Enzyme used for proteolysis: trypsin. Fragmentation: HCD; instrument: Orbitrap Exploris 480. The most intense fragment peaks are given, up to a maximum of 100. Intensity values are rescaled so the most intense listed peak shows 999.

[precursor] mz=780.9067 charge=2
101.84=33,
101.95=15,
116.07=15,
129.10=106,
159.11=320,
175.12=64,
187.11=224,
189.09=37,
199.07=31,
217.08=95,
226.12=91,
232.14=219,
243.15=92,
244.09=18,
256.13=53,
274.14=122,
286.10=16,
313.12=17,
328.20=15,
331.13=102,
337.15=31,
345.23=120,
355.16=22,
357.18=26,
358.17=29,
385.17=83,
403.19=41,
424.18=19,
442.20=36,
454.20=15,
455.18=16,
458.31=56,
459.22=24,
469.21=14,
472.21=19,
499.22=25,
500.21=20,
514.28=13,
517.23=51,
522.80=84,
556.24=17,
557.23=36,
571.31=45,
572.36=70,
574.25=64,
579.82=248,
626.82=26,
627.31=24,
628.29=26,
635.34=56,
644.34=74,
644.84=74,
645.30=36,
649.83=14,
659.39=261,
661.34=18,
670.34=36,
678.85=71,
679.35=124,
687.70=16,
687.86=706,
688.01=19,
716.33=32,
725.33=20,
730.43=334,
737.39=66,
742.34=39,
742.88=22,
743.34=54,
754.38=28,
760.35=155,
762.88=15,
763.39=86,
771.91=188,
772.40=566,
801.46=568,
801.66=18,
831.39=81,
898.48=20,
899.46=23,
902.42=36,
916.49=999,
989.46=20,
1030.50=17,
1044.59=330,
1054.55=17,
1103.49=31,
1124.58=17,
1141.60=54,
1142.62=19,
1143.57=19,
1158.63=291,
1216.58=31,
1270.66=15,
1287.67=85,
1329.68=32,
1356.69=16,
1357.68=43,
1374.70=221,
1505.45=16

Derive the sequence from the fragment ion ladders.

A precursor at m/z 780.9067 with charge 2+ means a neutral mass of 1559.799 Da.

y series read C-terminus first; origin at water plus a proton (19.018):
y1 175.12: +156.10 = R
y2 232.14: +57.02 = G
y3 345.23: +113.09 = L/I
y4 458.31: +113.08 = L/I
y5 572.36: +114.05 = N
y6 659.39: +87.03 = S
y7 730.43: +71.04 = A
y8 801.46: +71.03 = A
y9 916.49: +115.03 = D
y10 1044.59: +128.10 = K
y11 1158.63: +114.04 = N
y12 1287.67: +129.04 = E
y13 1374.70: +87.03 = S
Step from the last y ion to MH+: 186.11 = perhaps S + V (order unknown)

b series from the N-terminal end, starting value H+ (1.007):
b2 187.11: +186.10 = perhaps S + V (order unknown)
b3 274.14: +87.03 = S
b4 403.19: +129.05 = E
b5 517.23: +114.04 = N
b7 760.35: +243.12 = perhaps D + K, or G + W, or R + S (order unknown)
b8 831.39: +71.04 = A
b9 902.42: +71.03 = A
b10 989.46: +87.04 = S
b12 1216.58: +227.12 = perhaps A + R, or L/I + N, or Q + V (order unknown)
b13 1329.68: +113.10 = L/I
From the final b ion to the whole peptide (MH+ minus water): 213.12 = perhaps G + R, or N + V (order unknown)

That gives [gap 186.10]SENKDAASNLLGR; these steps do not settle the rest. L is written for L/I.

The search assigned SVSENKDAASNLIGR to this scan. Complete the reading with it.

The gap of 186.10 is SV, calculated 186.100.
Its calculated mass is 1559.790 Da, and the precursor gives 1559.799.

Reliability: near certain
Assignments: 159.11 (a(2)), 175.12 (y(1)), 187.11 (b(2)), 189.09 (int(SE-CO)), 199.07 (int(SE-H2O)), 217.08 (int(SE)), 232.14 (y(2)), 243.15 (int(NK)), 244.09 (int(EN)), 256.13 (b(3)-H2O), 274.14 (b(3)), 313.12 (int(SEN-H2O)), 328.20 (y(3)-NH3), 331.13 (int(SEN)), 345.23 (y(3)), 358.17 (int(NKD)), 385.17 (b(4)-H2O), 403.19 (b(4)), 458.31 (y(4)), 459.22 (int(SENK)), 499.22 (b(5)-H2O), 514.28 (y(10)-NH3++), 517.23 (b(5)), 522.80 (y(10)++), 571.31 (y(11)-NH3++), 572.36 (y(5)), 579.82 (y(11)++), 627.31 (b(6)-H2O), 635.34 (y(12)-H2O++), 644.34 (y(12)++), 644.84 (y(12)++ M+1), 659.39 (y(6)), 678.85 (y(13)-H2O++), 679.35 (y(13)-NH3++), 687.86 (y(13)++), 730.43 (y(7)), 737.39 (y(14)++), 742.34 (b(7)-H2O), 760.35 (b(7)), 771.91 (p-H2O++), 772.40 (p-NH3++), 801.46 (y(8)), 831.39 (b(8)), 898.48 (y(9)-H2O), 899.46 (y(9)-NH3), 902.42 (b(9)), 916.49 (y(9)), 989.46 (b(10)), 1044.59 (y(10)), 1141.60 (y(11)-NH3), 1158.63 (y(11)), 1216.58 (b(12)), 1270.66 (y(12)-NH3), 1287.67 (y(12)), 1329.68 (b(13)), 1356.69 (y(13)-H2O), 1357.68 (y(13)-NH3), 1374.70 (y(13))